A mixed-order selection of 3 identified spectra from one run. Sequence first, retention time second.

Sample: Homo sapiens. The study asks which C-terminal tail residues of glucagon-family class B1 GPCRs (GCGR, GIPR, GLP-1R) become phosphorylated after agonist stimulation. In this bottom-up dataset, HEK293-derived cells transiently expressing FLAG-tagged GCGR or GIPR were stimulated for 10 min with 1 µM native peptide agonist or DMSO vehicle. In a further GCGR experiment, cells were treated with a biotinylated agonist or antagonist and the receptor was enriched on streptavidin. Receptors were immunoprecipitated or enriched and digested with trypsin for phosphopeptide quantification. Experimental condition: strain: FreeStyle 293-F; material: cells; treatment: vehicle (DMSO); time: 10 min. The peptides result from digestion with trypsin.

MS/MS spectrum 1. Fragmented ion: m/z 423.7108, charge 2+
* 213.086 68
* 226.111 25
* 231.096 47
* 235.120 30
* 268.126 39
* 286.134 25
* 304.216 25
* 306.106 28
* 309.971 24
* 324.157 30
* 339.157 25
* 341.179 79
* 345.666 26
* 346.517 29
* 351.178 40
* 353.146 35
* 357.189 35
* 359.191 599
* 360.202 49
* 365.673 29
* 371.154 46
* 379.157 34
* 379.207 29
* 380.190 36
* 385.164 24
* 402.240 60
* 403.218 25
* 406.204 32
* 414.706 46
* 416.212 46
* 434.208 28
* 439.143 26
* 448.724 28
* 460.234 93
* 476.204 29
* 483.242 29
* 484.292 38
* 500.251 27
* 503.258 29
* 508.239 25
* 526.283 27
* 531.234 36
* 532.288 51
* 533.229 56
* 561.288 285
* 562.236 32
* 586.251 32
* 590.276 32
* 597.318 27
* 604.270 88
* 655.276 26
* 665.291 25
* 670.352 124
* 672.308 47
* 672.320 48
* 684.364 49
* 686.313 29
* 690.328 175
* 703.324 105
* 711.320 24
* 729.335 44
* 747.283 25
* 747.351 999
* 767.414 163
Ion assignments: int PD = 213.09, int ET = 231.10, b3-H2O = 268.13, b3 = 286.13, y3-H2O = 341.18, y6 2+ = 345.67, y3 = 359.19, y7-NH3 2+ = 365.67, precursor-H2O 2+ = 414.71, y4 = 460.23, y5 = 561.29, y6-H2O = 672.32, y6 = 690.33, y7-H2O = 729.34, y7 = 747.35
Top candidate: VGETTPDK
ID confidence: almost certain
RT: 11.5 min

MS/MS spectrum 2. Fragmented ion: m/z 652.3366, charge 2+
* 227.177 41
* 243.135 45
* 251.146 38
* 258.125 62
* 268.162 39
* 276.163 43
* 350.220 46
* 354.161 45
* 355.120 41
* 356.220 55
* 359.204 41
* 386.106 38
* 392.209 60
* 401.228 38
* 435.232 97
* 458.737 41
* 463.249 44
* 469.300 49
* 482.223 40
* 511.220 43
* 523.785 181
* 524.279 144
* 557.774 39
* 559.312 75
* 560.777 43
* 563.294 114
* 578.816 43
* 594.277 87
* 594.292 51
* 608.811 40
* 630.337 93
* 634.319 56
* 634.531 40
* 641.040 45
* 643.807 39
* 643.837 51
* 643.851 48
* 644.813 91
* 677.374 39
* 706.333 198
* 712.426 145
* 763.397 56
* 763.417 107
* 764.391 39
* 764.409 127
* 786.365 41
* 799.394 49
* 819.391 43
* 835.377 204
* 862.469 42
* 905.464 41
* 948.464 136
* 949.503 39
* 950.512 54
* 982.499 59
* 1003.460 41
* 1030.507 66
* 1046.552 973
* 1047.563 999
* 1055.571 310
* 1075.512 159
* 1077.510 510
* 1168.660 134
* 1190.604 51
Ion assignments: b2 = 227.18, b3 = 356.22, y4 = 392.21, y5 = 463.25, b4 = 469.30, precursor-NH3 2+ = 643.84, y7 = 706.33, y8 = 835.38, y9 = 948.46, y10 = 1077.51, y11 = 1190.60
Top candidate: LLELEQDASSAK
ID confidence: almost certain
RT: 35.8 min

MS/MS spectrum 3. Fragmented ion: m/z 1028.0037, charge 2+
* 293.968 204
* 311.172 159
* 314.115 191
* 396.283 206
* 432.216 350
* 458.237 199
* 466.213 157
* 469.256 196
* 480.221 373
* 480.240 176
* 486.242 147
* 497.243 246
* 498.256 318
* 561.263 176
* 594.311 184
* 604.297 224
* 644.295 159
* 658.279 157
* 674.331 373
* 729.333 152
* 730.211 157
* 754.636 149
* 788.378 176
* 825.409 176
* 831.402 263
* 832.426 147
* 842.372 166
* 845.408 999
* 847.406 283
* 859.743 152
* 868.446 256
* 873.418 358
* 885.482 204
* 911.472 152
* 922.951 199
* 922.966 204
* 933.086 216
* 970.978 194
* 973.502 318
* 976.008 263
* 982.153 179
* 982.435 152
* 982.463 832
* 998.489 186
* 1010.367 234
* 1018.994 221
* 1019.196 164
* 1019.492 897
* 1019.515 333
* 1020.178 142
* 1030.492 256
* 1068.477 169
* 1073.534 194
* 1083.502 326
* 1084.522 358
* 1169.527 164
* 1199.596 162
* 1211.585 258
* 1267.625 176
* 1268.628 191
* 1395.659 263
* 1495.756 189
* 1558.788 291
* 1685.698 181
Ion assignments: b3 = 311.17, y3 = 432.22, a4 = 469.26, b4-NH3 = 480.22, b4 = 497.24, y4 = 561.26, y5-NH3 = 658.28, int PVWYQ = 674.33, b6 = 788.38, b7-NH3 = 842.37, y7 = 845.41, y16 2+ = 970.98, y8 = 982.46, precursor-H2O 2+ = 1018.99, precursor-NH3 2+ = 1019.49, b9 = 1073.53, y9 = 1083.50, b11 = 1267.63, b11 isotope = 1268.63, y13 = 1558.79
Top candidate: NPVWYQALTHGLNEEQR
ID confidence: almost certain
RT: 55.5 min